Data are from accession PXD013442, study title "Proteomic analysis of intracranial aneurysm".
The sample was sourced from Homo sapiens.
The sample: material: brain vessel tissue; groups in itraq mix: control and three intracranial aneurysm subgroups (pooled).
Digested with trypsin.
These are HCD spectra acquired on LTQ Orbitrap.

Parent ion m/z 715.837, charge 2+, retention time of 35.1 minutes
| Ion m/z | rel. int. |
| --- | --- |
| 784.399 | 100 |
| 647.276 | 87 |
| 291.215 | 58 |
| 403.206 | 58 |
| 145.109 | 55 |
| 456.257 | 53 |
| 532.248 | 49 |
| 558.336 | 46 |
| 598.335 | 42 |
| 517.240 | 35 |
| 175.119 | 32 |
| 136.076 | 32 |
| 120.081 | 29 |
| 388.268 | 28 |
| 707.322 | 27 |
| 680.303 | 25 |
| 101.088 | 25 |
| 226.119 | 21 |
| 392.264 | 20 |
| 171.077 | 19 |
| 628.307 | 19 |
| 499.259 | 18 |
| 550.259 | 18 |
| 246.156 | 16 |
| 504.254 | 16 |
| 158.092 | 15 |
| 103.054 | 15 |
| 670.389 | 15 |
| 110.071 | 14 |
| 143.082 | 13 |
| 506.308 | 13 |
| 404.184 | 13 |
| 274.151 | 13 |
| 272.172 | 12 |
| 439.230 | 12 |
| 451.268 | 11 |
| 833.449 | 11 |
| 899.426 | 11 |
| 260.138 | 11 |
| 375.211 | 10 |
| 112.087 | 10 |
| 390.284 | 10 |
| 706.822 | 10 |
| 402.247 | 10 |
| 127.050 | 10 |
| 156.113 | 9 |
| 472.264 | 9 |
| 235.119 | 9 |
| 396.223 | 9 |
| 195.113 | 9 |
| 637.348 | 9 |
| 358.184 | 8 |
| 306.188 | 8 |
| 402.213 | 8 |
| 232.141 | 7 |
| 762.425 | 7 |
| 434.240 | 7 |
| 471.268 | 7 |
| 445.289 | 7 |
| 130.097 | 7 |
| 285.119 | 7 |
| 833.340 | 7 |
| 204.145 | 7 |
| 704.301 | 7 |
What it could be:
  [+144.1021]-SGNEN[+0.9840]GEFYLR (99%)
Modified residues: an iTRAQ 4-plex tag on the N-terminus and deamidation on N5
Chemical formula: C59[13C]3H91N16[15N]O22
Monoisotopic mass: 1429.6596 Da
Explained intensity: 47%
Backbone bonds with an ion: 8 of 10
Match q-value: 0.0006
Protein match: EGF-containing fibulin-like extracellular matrix protein 1 (EFEMP1, Q12805)
Protein positions: 430-440
Protein's organism: Homo sapiens
Observed mass: 1429.659 Da
Residues the ladder does not order: G2-N3, Y9-L10
Annotated peaks: 175.119 (y(1)); 451.268 (y(3)); 598.335 (y(4)); 784.399 (y(6)); 899.426 (y(7)); 232.141 (b(1)); 403.206 (b(3)); 532.248 (b(4)); 647.276 (b(5)); 704.301 (b(6)); 833.340 (b(7)); 158.092 (y(1)-NH3); 434.240 (y(3)-NH3); 204.145 (a(1)); 375.211 (a(3)); 504.254 (a(4)); 707.322 (p-NH3^2); 112.087 (immonium R-NH3); 120.081 (immonium F); 136.076 (immonium Y); 145.109 (tag ion)